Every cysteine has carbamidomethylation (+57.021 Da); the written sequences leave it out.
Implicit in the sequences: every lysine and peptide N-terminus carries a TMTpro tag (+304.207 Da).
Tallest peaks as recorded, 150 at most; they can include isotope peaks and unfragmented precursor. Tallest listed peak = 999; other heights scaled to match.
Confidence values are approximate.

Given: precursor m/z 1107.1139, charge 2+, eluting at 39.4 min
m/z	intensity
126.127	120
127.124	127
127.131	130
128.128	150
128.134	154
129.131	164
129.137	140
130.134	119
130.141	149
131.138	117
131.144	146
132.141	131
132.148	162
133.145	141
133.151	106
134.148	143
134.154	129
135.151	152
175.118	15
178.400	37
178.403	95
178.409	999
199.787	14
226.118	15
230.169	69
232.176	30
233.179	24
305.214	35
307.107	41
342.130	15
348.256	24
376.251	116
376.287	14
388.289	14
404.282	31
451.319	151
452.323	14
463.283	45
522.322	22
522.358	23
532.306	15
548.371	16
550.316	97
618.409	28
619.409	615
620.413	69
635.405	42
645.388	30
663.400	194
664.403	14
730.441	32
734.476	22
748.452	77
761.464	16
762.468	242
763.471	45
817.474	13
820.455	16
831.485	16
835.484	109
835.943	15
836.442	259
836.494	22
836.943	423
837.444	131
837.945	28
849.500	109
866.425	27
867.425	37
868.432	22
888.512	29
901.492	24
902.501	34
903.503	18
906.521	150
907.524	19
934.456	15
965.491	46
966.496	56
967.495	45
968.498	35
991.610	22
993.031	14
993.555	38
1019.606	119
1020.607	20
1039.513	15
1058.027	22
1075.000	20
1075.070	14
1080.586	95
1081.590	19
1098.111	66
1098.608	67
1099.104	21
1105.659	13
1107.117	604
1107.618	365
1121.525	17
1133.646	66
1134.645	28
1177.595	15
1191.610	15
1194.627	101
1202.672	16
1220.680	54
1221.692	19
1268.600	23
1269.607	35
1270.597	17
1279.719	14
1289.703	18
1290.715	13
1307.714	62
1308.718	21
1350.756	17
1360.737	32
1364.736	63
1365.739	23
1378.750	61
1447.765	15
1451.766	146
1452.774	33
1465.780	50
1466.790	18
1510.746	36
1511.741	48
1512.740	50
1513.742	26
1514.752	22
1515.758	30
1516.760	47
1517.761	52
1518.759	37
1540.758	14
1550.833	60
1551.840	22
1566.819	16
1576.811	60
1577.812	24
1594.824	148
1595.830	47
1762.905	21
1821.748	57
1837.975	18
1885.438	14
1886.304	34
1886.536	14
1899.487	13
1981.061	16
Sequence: ASSLVSGLNSSASEPAK - 99%
Mods: only the fixed ones; Elemental formula: C82[13C]14H163N21[15N]4O33; Precursor error: -2.9 ppm; Share of listed intensity explained: 69%; Cleavages seen: 16 of 16; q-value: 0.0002; From protein: N(6)-adenosine-methyltransferase catalytic subunit METTL3 (METTL3, Q86U44); Residues: 191-207; Neutral mass: 2212.213 Da
Explained peaks:
mz,ion
126.13,tag reporter
127.12,tag reporter
127.13,tag reporter
128.13,tag reporter
128.13,tag reporter
129.13,tag reporter
129.14,tag reporter
130.13,tag reporter
130.14,tag reporter
131.14,tag reporter
131.14,tag reporter
132.14,tag reporter
132.15,tag reporter
133.15,tag reporter
133.15,tag reporter
134.15,tag reporter
134.15,tag reporter
135.15,tag reporter
305.21,cleaved tag
348.26,a1
376.25,b1
451.32,y1
452.32,y1 isotope
463.28,b2
522.32,a3
522.36,y2
532.31,b3-H2O
550.32,b3
619.41,y3
620.41,y3 isotope
635.41,a4
645.39,b4-H2O
663.40,b4
664.40,b4 isotope
730.44,y4-H2O
734.48,a5
748.45,y4
762.47,b5
763.47,b5 isotope
817.47,y5-H2O
831.49,b6-H2O
835.48,y5
836.49,y5 isotope
849.50,b6
888.51,b7-H2O
906.52,b7
907.52,b7 isotope
991.61,a8
993.56,y7
1019.61,b8
1020.61,b8 isotope
1080.59,y8
1081.59,y8 isotope
1098.11,prec-H2O++
1098.61,prec-H2O++ isotope
1099.10,prec-H2O++ 2nd isotope
1105.66,a9
1107.12,prec++
1107.62,prec++ isotope
1133.65,b9
1134.65,b9 isotope
1177.60,y9-NH3
1194.63,y9
1202.67,b10-H2O
1220.68,b10
1221.69,b10 isotope
1279.72,a11
1289.70,b11-H2O
1290.72,b11-H2O isotope
1307.71,b11
1308.72,b11 isotope
1350.76,a12
1360.74,b12-H2O
1364.74,y11
1365.74,y11 isotope
1378.75,b12
1447.77,b13-H2O
1451.77,y12
1452.77,y12 isotope
1465.78,b13
1466.79,b13 isotope
1550.83,y13
1551.84,y13 isotope
1566.82,a14
1576.81,b14-H2O
1577.81,b14-H2O isotope
1594.82,b14
1595.83,b14 isotope
1762.91,b16
1837.98,y16

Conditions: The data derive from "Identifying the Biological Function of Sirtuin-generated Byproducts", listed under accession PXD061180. Species of origin: Homo sapiens. Conditions of this sample: strain: HCT116; material: cell lysate; extract: soluble fraction after 48-58 °C heat gradient; multiplexed treatments: water control, O-acetyl-ADP-ribose, ADP-ribose, nicotinamide, NAD, AMP (1 mM each). The digest was prepared with trypsin. Peptides were fragmented with HCD and the spectra were recorded on Orbitrap Fusion Lumos.